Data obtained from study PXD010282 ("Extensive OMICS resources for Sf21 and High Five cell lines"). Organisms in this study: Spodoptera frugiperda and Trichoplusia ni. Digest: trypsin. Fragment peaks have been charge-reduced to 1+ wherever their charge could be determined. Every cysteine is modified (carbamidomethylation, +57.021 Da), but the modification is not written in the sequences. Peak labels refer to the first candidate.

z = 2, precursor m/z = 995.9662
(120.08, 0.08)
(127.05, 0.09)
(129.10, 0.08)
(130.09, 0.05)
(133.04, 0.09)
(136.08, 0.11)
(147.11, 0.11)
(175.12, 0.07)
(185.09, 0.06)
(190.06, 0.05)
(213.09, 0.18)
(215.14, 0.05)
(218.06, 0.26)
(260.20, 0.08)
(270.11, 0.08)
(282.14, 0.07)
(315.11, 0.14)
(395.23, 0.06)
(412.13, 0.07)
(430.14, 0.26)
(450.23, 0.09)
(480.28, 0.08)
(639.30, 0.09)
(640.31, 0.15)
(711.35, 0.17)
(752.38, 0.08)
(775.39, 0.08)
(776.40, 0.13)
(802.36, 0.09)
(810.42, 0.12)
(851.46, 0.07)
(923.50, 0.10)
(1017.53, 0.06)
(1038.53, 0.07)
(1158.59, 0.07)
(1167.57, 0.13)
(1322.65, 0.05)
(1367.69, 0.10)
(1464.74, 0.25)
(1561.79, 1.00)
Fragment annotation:
- y(1)-H2O+, 129.10
- y(1)-NH3+, 130.09
- a(1)+, 133.04
- imm(Y), 136.08
- y(1)+, 147.11
- int. PS, 185.09
- a(2)+, 190.06
- int. PD, 213.09
- b(2)+, 218.06
- y(2)+, 260.20
- int. GPD, 270.11
- b(3)+, 315.11
- int. PPSI, 395.23
- b(4)-H2O+, 412.13
- b(4)+, 430.14
- y(4)+, 480.28
- int. PPSIED, 639.30
- y(5)+, 640.31
- y(6)+, 711.35
- y(7)+, 810.42
- y(8)+, 923.50
- y(9)+, 1038.53
- y(10)+, 1167.57
- y(12)+, 1367.69
- y(13)+, 1464.74
- y(14)+, 1561.79
Proposed peptides:
1. CGPDPPSIEDIVACGYLK (99%)
Mass error: +0.1 ppm; Share of listed intensity explained: 78%; Bonds covered: 14 of 17; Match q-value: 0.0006; Taxon: Spodoptera frugiperda; Residues the ladder does not order: C1-G2, S7-I8, G15-Y16